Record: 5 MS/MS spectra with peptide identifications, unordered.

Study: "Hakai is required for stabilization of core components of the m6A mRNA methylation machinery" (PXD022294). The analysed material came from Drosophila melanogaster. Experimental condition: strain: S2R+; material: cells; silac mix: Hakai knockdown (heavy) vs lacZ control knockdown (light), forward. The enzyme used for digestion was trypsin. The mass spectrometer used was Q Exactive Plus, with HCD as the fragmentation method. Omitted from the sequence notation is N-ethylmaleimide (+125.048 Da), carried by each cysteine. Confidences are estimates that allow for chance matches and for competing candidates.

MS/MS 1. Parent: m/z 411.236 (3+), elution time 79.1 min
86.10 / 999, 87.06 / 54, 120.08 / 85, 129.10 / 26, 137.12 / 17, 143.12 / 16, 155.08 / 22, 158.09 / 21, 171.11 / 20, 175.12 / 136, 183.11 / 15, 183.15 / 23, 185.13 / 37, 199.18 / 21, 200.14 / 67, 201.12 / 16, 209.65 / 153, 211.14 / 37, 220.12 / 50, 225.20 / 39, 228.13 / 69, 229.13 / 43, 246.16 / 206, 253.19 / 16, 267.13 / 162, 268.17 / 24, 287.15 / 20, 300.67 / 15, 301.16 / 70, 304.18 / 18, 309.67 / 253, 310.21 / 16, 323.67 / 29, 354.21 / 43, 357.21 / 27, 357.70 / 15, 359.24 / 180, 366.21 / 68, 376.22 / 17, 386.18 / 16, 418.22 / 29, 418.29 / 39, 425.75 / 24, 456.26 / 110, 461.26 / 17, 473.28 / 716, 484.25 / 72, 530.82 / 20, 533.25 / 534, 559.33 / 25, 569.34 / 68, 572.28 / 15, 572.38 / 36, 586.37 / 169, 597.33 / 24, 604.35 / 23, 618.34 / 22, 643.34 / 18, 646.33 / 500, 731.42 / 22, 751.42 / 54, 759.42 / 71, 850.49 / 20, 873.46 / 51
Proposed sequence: FRNDLLNIAR [99%]
Peaks accounted for: 86.10 (imm(L/I)), 87.06 (imm(N)), 120.08 (imm(F)), 158.09 (y1-NH3), 175.12 (y1), 185.13 (int IA), 200.14 (int LN-CO), 228.13 (int LN), 229.13 (y2-NH3), 246.16 (y2), 267.13 (b4++), 287.15 (b2-NH3), 304.18 (b2), 323.67 (b5++), 359.24 (y3), 386.18 (int RND), 418.22 (b3), 456.26 (y4-NH3), 473.28 (y4), 533.25 (b4), 569.34 (y5-NH3), 586.37 (y5), 618.34 (a5), 646.33 (b5), 731.42 (a6), 759.42 (b6), 873.46 (b7)

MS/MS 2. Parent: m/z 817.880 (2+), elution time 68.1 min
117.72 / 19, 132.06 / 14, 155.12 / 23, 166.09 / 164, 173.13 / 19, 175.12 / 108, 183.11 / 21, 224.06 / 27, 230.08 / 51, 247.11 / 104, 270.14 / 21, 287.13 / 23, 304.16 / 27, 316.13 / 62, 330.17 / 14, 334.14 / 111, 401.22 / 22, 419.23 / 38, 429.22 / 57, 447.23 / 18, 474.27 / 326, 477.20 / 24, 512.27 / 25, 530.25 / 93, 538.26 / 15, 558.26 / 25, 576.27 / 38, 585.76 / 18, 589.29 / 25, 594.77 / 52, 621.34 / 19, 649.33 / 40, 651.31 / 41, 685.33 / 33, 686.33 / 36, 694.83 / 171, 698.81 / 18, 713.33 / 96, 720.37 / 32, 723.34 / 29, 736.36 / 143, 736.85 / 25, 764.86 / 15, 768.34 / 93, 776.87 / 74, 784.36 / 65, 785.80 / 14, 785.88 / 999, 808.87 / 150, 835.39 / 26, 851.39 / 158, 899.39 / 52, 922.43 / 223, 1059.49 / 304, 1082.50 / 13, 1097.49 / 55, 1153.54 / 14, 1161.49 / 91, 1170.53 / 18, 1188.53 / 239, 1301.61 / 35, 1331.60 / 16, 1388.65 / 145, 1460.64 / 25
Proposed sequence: VM[Oxidation]SIEHADFDGIER [99%]
Peaks accounted for: 175.12 (y1), 183.11 (b2-CH4SO), 247.11 (b2), 270.14 (b3-CH4SO), 287.13 (y2-NH3), 304.16 (y2), 316.13 (b3-H2O), 330.17 (int SIE), 334.14 (b3), 419.23 (a4), 429.22 (b4-H2O), 447.23 (b4), 474.27 (y4), 477.20 (int M[Oxidation]SIE), 512.27 (b5-CH4SO), 530.25 (y9++), 558.26 (b5-H2O), 576.27 (b5), 585.76 (y10-H2O++), 589.29 (y5), 594.77 (y10++), 649.33 (b6-CH4SO), 651.31 (y11++), 685.33 (a6), 694.83 (y12++), 713.33 (b6), 720.37 (b7-CH4SO), 736.36 (y6), 768.34 (y13++), 784.36 (b7), 785.88 (precursor-CH4SO++), 808.87 (precursor-H2O++), 835.39 (b8-CH4SO), 851.39 (y7), 899.39 (b8), 922.43 (y8), 1059.49 (y9), 1097.49 (b10-CH4SO), 1161.49 (b10), 1170.53 (y10-H2O), 1188.53 (y10), 1301.61 (y11), 1331.60 (b12), 1388.65 (y12), 1460.64 (b13)

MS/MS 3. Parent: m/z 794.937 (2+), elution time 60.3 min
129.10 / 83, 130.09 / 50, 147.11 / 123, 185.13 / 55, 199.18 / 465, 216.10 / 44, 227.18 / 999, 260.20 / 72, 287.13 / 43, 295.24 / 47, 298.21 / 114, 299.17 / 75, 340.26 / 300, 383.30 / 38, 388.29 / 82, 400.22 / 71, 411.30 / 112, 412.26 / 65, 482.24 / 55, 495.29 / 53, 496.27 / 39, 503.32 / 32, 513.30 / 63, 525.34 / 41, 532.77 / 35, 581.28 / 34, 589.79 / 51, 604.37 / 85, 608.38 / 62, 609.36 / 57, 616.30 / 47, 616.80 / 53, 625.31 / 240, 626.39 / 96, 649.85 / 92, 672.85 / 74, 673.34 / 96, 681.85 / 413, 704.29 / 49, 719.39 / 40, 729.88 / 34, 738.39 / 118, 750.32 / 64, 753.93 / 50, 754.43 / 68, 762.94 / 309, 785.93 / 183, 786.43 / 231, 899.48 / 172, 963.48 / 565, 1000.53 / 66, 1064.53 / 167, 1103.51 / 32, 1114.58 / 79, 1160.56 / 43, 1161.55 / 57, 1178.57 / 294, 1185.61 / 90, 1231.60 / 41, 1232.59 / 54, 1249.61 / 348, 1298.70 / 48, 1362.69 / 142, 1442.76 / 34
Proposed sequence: ILIANTPM[Oxidation]DTDKIK [99%]
Peaks accounted for: 129.10 (y1-H2O), 130.09 (y1-NH3), 147.11 (y1), 185.13 (int IA), 199.18 (a2), 216.10 (int NT), 227.18 (b2), 260.20 (y2), 287.13 (int ANT), 298.21 (int LIA), 299.17 (int IAN), 340.26 (b3), 383.30 (a4), 388.29 (y3), 400.22 (int IANT), 411.30 (b4), 412.26 (int LIAN), 482.24 (y8++), 503.32 (y4), 525.34 (b5), 532.77 (y9++), 581.28 (y10-NH3++), 589.79 (y10++), 604.37 (y5), 608.38 (b6-H2O), 609.36 (b6-NH3), 616.30 (y11-H2O++), 616.80 (y11-NH3++), 625.31 (y11++), 626.39 (b6), 649.85 (y12-CH4SO++), 672.85 (y12-H2O++), 673.34 (y12-NH3++), 681.85 (y12++), 704.29 (int PM[Oxidation]DTDK), 719.39 (y6), 729.88 (y13-NH3++), 738.39 (y13++), 762.94 (precursor-CH4SO++), 785.93 (precursor-H2O++), 786.43 (precursor-NH3++), 899.48 (y8-CH4SO), 963.48 (y8), 1000.53 (y9-CH4SO), 1064.53 (y9), 1114.58 (y10-CH4SO), 1160.56 (y10-H2O), 1161.55 (y10-NH3), 1178.57 (y10), 1185.61 (y11-CH4SO), 1231.60 (y11-H2O), 1232.59 (y11-NH3), 1249.61 (y11), 1298.70 (y12-CH4SO), 1362.69 (y12), 1442.76 (b13)

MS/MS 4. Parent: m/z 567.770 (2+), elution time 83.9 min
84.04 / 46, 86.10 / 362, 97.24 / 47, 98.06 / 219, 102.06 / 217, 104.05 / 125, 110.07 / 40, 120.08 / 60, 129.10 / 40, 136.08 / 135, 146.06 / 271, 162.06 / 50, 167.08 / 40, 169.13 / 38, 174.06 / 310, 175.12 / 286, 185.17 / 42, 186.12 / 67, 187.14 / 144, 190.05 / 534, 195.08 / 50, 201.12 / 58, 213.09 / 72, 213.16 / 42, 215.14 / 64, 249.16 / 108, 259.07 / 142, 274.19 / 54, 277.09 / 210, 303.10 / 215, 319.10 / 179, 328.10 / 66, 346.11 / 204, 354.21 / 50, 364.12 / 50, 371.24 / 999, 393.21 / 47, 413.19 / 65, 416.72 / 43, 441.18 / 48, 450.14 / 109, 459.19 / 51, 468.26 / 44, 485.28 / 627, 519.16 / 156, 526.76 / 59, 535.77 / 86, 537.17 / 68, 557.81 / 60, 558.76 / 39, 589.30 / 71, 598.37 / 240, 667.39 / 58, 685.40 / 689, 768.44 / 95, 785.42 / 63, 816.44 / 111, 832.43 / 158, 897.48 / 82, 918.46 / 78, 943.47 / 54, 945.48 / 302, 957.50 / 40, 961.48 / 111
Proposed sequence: [Acetyl]-MEM[Oxidation]SLNPVR [95%]
Peaks accounted for: 84.04 (imm(E-H2O)), 86.10 (imm(L/I)), 102.06 (imm(E)), 104.05 (imm(M)), 146.06 (a1), 174.06 (b1), 175.12 (y1), 201.12 (int SL), 259.07 (int EM[Oxidation]-H2O), 274.19 (y2), 277.09 (int EM[Oxidation]), 303.10 (b2), 346.11 (int EM[Oxidation]S-H2O), 354.21 (y3-NH3), 364.12 (int EM[Oxidation]S), 371.24 (y3), 416.72 (y7++), 450.14 (b3), 468.26 (y4-NH3), 485.28 (y4), 519.16 (b4-H2O), 535.77 (precursor-CH4SO++), 537.17 (b4), 558.76 (precursor-H2O++), 598.37 (y5), 667.39 (y6-H2O), 685.40 (y6), 768.44 (y7-CH4SO), 832.43 (y7), 897.48 (y8-CH4SO), 943.47 (y8-H2O), 961.48 (y8)

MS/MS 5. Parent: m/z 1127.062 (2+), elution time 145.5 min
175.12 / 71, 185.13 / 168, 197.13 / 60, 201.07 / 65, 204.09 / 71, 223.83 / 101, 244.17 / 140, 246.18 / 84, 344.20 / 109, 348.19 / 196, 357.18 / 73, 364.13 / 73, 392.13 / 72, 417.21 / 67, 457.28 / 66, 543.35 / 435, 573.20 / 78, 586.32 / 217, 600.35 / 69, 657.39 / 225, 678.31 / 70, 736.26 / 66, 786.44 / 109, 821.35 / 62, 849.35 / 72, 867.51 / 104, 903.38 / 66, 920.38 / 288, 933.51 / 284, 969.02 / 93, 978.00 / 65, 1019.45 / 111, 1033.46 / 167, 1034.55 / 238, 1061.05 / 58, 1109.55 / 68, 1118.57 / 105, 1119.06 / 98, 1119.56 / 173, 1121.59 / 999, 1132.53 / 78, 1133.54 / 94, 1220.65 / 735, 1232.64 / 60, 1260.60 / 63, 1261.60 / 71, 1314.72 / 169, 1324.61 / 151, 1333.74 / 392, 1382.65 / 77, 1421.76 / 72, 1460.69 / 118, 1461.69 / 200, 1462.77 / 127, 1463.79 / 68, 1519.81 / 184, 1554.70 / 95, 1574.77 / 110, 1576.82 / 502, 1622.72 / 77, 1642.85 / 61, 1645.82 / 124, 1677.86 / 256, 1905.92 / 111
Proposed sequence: LAYCTGGEIVSTFENPSLVK [99%]
Peaks accounted for: 185.13 (b2), 246.18 (y2), 348.19 (b3), 357.18 (int GGEI), 364.13 (int YC-CO), 392.13 (int YC), 543.35 (y5), 657.39 (y6), 786.44 (y7), 920.38 (b8), 933.51 (y8), 1033.46 (b9), 1034.55 (y9), 1121.59 (y10), 1132.53 (b10), 1133.54 (b10 isotope), 1220.65 (y11), 1333.74 (y12), 1462.77 (y13), 1519.81 (y14), 1576.82 (y15), 1677.86 (y16), 1905.92 (y17)